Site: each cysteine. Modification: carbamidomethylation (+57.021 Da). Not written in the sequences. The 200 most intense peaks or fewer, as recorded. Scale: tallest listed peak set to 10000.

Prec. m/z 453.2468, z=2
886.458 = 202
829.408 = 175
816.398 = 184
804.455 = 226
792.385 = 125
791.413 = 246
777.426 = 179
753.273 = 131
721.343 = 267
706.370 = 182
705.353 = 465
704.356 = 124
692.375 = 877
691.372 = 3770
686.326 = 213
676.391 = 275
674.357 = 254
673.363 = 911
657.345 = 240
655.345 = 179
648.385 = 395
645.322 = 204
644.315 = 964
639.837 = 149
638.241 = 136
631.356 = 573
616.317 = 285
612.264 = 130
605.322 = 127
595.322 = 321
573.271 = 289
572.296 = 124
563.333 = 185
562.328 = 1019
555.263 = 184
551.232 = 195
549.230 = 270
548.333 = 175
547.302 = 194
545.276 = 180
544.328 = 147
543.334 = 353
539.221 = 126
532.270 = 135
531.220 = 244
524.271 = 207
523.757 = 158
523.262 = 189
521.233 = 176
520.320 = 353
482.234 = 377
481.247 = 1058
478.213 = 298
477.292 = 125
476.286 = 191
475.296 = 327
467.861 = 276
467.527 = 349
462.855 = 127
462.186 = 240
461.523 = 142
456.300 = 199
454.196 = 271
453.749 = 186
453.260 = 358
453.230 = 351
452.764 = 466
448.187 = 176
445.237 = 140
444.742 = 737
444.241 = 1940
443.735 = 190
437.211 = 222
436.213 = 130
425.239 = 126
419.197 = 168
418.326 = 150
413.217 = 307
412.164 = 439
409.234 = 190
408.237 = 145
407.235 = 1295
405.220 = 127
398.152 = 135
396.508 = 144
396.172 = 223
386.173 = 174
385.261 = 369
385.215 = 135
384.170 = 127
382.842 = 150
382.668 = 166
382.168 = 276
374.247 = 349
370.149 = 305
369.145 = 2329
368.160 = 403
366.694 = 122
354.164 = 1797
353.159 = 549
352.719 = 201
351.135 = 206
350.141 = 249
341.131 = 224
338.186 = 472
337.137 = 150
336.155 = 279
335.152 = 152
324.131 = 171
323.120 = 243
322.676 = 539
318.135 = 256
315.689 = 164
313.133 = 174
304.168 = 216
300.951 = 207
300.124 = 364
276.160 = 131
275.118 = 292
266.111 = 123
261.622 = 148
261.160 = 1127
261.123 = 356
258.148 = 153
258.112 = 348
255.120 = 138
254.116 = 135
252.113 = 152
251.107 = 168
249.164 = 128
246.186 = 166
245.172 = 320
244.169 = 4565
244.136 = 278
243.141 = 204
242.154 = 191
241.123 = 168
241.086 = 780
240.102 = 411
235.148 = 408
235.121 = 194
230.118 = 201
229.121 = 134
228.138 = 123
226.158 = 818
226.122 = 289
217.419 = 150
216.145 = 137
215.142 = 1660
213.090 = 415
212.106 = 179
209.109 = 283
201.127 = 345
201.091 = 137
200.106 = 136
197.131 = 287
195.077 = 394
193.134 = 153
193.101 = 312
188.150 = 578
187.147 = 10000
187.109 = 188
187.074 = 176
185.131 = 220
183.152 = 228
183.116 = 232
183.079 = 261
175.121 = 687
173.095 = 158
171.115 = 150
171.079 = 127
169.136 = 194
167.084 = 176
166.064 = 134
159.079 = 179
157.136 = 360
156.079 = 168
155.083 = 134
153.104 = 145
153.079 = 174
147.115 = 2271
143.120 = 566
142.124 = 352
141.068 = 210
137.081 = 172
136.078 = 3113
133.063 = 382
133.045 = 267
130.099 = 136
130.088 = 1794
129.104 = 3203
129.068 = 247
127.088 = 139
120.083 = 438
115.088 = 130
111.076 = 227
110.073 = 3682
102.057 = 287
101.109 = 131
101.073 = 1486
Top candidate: QEQLYPK
Confidence: firm, 99%
Competing matches: none
Mass error: +15.0 ppm
Explained intensity: 34%
Backbone bonds with an ion: 6 of 6
Observed mass: 904.479 Da
Explained peaks: 244.17 is y2+; 129.10 is y1-H2O+; 136.08 is imm Y; 369.15 is b3-NH3+; 147.12 is y1+; 444.24 is precursor-H2O++; 130.09 is y1-NH3+; 101.07 is a1+; 407.24 is y3+; 481.25 is b4-H2O+; 644.32 is b5-H2O+; 226.16 is y2-H2O+; 241.09 is b2-NH3+; 444.74 is precursor-H2O++ isotope; 631.36 is y5-NH3+; 240.10 is b2-H2O+; 368.16 is b3-H2O+; 648.39 is y5+; 482.23 is b4-NH3+; 520.32 is y4+; 258.11 is b2+; 245.17 is y2+ isotope; 370.15 is b3-NH3+ isotope; 102.06 is imm E; 645.32 is b5-H2O+ isotope; 230.12 is a2+; 777.43 is y6+; 386.17 is b3+; 137.08 is imm Y isotope; 408.24 is y3+ isotope; 101.11 is imm K; 405.22 is int(QLY)

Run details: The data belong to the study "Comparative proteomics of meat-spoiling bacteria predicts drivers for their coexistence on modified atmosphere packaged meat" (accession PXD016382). Sample details: material: bacterial cells; medium: meat simulation medium; time: exponential growth phase. Digestion enzyme: trypsin. MS2 spectra: HCD, acquired on Q Exactive HF-X.